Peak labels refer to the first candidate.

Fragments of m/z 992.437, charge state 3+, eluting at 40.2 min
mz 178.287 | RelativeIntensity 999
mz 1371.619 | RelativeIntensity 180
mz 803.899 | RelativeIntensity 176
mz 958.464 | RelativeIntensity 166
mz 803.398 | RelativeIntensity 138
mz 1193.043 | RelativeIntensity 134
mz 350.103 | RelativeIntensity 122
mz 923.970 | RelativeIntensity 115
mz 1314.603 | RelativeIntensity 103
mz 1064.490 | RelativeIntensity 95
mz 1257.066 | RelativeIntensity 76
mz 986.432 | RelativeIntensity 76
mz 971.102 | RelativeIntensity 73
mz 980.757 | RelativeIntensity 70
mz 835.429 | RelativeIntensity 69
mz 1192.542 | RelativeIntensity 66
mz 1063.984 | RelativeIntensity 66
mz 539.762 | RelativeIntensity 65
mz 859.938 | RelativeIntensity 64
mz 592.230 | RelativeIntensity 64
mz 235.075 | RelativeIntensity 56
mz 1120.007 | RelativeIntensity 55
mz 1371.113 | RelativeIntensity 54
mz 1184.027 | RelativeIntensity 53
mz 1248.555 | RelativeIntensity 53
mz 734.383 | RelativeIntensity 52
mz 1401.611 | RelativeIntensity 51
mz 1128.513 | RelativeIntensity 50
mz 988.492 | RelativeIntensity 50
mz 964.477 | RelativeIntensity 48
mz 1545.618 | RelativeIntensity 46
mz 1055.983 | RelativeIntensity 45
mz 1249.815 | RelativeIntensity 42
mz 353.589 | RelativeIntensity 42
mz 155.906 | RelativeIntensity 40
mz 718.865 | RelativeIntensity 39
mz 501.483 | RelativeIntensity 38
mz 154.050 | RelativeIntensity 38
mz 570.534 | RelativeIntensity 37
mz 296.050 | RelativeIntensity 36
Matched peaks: [(235.08, "b2"), (350.10, "b3"), (539.76, "y9²⁺"), (592.23, "b5"), (734.38, "y6"), (803.40, "y13²⁺"), (803.90, "y13²⁺ isotope"), (835.43, "y7"), (859.94, "y14²⁺"), (923.97, "y15²⁺"), (964.48, "y8"), (971.10, "p-CH4SO³⁺"), (986.43, "p-H2O³⁺"), (988.49, "y16²⁺"), (1063.98, "y17²⁺"), (1064.49, "y17²⁺ isotope"), (1120.01, "y18-NH3²⁺"), (1128.51, "y18²⁺"), (1184.03, "y19-NH3²⁺"), (1192.54, "y19²⁺"), (1193.04, "y19²⁺ isotope"), (1248.56, "y20-NH3²⁺"), (1257.07, "y20²⁺"), (1371.11, "y22²⁺")]
Best match: SM[+15.9949]DLEQEC[+47.9847]EQLREELNETNSETKR
Confidence: very likely
PTMs: oxidation on M2 and trioxidation on C8
Molecular formula: C115H191N35O53S2
Calculated mass: 2974.2768 Da
Matched intensity: 49%
Source protein: DNA-directed RNA polymerase subunit beta' (rpoC, P0A8T8)
Location: 191-214
Species: Escherichia coli
Precursor neutral mass: 2974.289 Da
Residues whose order the peaks leave open: S1-M2, R12-L15, N19-R24

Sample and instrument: Sample species: Escherichia coli. Recorded for this sample: fraction: peptide SEC fraction 7. Proteins were cut into peptides with trypsin. The mass spectrometer used was Orbitrap Fusion Lumos, with HCD as the fragmentation method.